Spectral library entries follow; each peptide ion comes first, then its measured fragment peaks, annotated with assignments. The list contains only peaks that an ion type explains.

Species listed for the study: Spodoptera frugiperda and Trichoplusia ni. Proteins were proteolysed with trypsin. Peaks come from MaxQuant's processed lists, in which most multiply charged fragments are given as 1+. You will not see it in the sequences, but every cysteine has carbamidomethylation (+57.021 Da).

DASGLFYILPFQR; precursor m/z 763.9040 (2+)
(1083.602, 1.00) <y8+>
(936.530, 0.79) <y7+>
(547.298, 0.54) <y4+>
(773.471, 0.39) <y6+>
(660.386, 0.35) <y5+>
(120.081, 0.09) <imm F>
(444.210, 0.08) <b5+>
(313.116, 0.08) <b4-H2O+>
(530.271, 0.08) <y4-NH3+>
(175.119, 0.05) <y1+>
(187.070, 0.05) <b2+>
ID confidence: 0.99

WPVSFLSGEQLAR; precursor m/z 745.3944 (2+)
(1107.581, 1.00) <y10+>
(1303.696, 0.49) <y12+>
(760.398, 0.48) <y7+>
(873.485, 0.25) <y8+>
(1206.648, 0.23) <y11+>
(120.081, 0.20) <imm F>
(159.092, 0.12) <imm W>
(175.120, 0.10) <y1+>
(673.364, 0.10) <y6+>
(383.210, 0.07) <b3+>
ID confidence: 0.99

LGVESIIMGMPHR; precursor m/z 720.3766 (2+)
(597.293, 1.00) <y5+>
(841.418, 0.69) <y7+>
(409.231, 0.57) <y3+>
(728.333, 0.51) <y6+>
(399.224, 0.21) <b4+>
(270.182, 0.19) <b3+>
(175.120, 0.19) <y1+>
(468.243, 0.19) <b5-H2O+>
(581.333, 0.18) <b6-H2O+>
(954.508, 0.14) <y8+>
(171.113, 0.13) <b2+>
(540.275, 0.12) <y4+>
(486.257, 0.10) <b5+>
(286.141, 0.08) <int. GVE>
(371.232, 0.07) <a4+>
(458.258, 0.05) <a5+>
(330.164, 0.05) <int. ESI>
ID confidence: 0.99